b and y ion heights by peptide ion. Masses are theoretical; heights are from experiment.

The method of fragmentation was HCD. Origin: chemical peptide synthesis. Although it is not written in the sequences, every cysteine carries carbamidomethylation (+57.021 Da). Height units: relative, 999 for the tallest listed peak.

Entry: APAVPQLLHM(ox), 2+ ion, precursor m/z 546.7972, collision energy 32
166.0532 = 86 y1; 169.0972 = 373 b2; 240.1343 = 561 b3; 303.1122 = 222 y2; 339.2027 = 280 b4; 377.6995 = 109 y6^2; 416.1962 = 69 y3; 427.2336 = 17 y7^2; 511.2786 = 57 y9^2; 529.2803 = 72 y4;
677.3981 = 14 b7; 754.3916 = 999 y6; 790.4822 = 18 b8; 853.4600 = 81 y7; 924.4971 = 125 y8; 927.5411 = 13 b9

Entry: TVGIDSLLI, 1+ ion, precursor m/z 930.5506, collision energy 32
201.1234 = 853 b2; 245.1860 = 202 y2; 258.1448 = 999 b3; 371.2289 = 286 b4; 486.2558 = 555 b5; 573.2878 = 358 b6; 686.3719 = 202 b7

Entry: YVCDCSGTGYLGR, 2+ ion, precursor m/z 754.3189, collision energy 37
175.1190 = 258 y1; 232.1404 = 398 y2; 263.1390 = 296 b2; 345.2245 = 275 y3; 423.1697 = 77 b3; 485.7242 = 11 y9^2; 508.2878 = 136 y4; 538.1966 = 31 b4; 565.3093 = 409 y5; 623.2530 = 10 y11^2;
666.3569 = 229 y6; 723.3784 = 713 y7; 810.4105 = 769 y8; 970.4411 = 999 y9; 1085.4680 = 614 y10; 1245.4987 = 928 y11; 1344.5671 = 67 y12

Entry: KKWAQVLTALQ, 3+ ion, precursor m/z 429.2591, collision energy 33
129.1022 = 97 b2^2; 147.0764 = 999 y1; 257.1972 = 24 b2; 260.1605 = 68 y2; 321.6897 = 5 b5^2; 331.1976 = 2 y3; 371.2239 = 31 b6^2; 427.7660 = 28 b7^2; 443.2765 = 24 b3; 478.2898 = 32 b8^2;
513.8083 = 49 b9^2; 514.3137 = 54 b4; 570.3504 = 4 b10^2; 642.3722 = 37 b5; 741.4406 = 39 b6; 843.4935 = 3 y8; 854.5247 = 17 b7; 955.5724 = 11 b8; 1026.6095 = 56 b9

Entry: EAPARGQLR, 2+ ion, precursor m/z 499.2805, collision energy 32
175.1190 = 399 y1; 201.0870 = 65 b2; 399.2407 = 183 y7^2; 434.7592 = 999 y8^2; 473.2831 = 211 y4; 823.4421 = 101 b8

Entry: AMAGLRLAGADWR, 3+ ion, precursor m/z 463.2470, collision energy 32
175.1190 = 60 y1; 203.0849 = 144 b2; 274.1220 = 12 b3; 300.6679 = 1 b6^2; 361.1983 = 999 y2; 456.7578 = 1 b10^2; 472.7567 = 7 y8^2; 476.2252 = 10 y3; 529.2987 = 17 y9^2; 547.2623 = 5 y4;
557.8094 = 156 y10^2; 593.3280 = 628 y11^2; 600.3286 = 4 b6; 604.2838 = 41 y5; 658.8483 = 63 y12^2; 675.3209 = 32 y6; 713.4127 = 3 b7; 784.4498 = 1 b8; 788.4050 = 28 y7; 841.4713 = 2 b9;
1114.6116 = 1 y10

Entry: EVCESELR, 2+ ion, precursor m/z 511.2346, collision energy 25
175.1190 = 96 y1; 229.1183 = 131 b2; 288.2030 = 172 y2; 389.1489 = 40 b3; 397.1791 = 999 y6^2; 417.2456 = 142 y3; 446.7133 = 76 y7^2; 504.2776 = 633 y4; 518.1915 = 7 b4; 633.3203 = 628 y5;
793.3509 = 904 y6; 892.4193 = 8 y7

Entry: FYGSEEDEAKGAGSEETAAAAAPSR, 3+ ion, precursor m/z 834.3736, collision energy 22
175.1190 = 26 y1; 311.1390 = 267 b2; 359.2037 = 529 y3; 368.1605 = 96 b3; 408.2221 = 19 y9^2; 430.2408 = 646 y4; 455.1925 = 54 b4; 501.2780 = 896 y5; 572.3151 = 958 y6; 584.2351 = 69 b5;
609.2914 = 35 y13^2; 642.7726 = 34 b12^2; 643.3522 = 999 y7; 644.8101 = 16 y14^2; 673.3207 = 58 y15^2; 713.2777 = 41 b6; 714.3893 = 483 y8; 714.7993 = 37 b14^2; 737.3682 = 102 y16^2; 772.8868 = 68 y17^2;
779.3206 = 127 b15^2; 815.4370 = 409 y9; 837.4081 = 66 y18^2; 843.8419 = 303 b16^2; 894.3658 = 265 b17^2; 929.8843 = 393 b18^2; 944.4796 = 187 y10; 959.4429 = 169 y20^2; 965.4029 = 331 b19^2; 1000.9214 = 252 b20^2;
1023.9642 = 128 y21^2; 1028.3844 = 80 b9; 1036.4399 = 172 b21^2; 1067.4802 = 86 y22^2; 1071.9585 = 94 b22^2; 1073.5222 = 119 y11; 1095.9910 = 802 y23^2; 1156.4794 = 44 b10; 1160.5542 = 34 y12; 1177.5226 = 44 y24^2;
1213.5007 = 23 b11; 1217.5757 = 73 y13; 1284.5378 = 67 b12; 1341.5593 = 22 b13; 1345.6343 = 37 y15; 1428.5914 = 20 b14; 1557.6340 = 23 b15

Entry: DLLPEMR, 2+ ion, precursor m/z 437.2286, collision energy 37
175.1190 = 336 y1; 229.1183 = 438 b2; 266.6310 = 155 y4^2; 306.1594 = 676 y2; 435.2020 = 145 y3; 532.2548 = 999 y4; 645.3389 = 270 y5

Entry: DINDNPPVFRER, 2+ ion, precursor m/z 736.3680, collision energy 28
175.1190 = 93 y1; 229.1183 = 24 b2; 304.1616 = 22 y2; 343.1612 = 20 b3; 450.7561 = 197 y7^2; 458.1881 = 25 b4; 507.7776 = 999 y8^2; 565.2911 = 27 y9^2; 572.2311 = 34 b5; 607.3311 = 7 y4;
622.3126 = 60 y10^2; 678.8546 = 484 y11^2; 803.4523 = 29 y6; 900.5050 = 57 y7; 1014.5479 = 8 y8; 1297.6172 = 45 b11

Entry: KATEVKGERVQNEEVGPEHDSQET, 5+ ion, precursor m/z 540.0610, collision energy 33
120.0655 = 999 y1; 423.1672 = 50 y7^2; 430.2296 = 102 b4; 447.5809 = 54 b12^3; 490.5951 = 360 b13^3; 529.2980 = 127 b5; 533.6093 = 639 b14^3; 613.8462 = 100 b11^2; 670.8677 = 163 b12^2; 706.6907 = 113 b19^3;
735.3890 = 426 b13^2; 745.0330 = 206 b20^3; 774.0436 = 309 b21^3; 799.9103 = 867 b14^2; 816.7299 = 77 b22^3; 849.4445 = 126 b15^2; 877.9552 = 86 b16^2; 991.0029 = 75 b18^2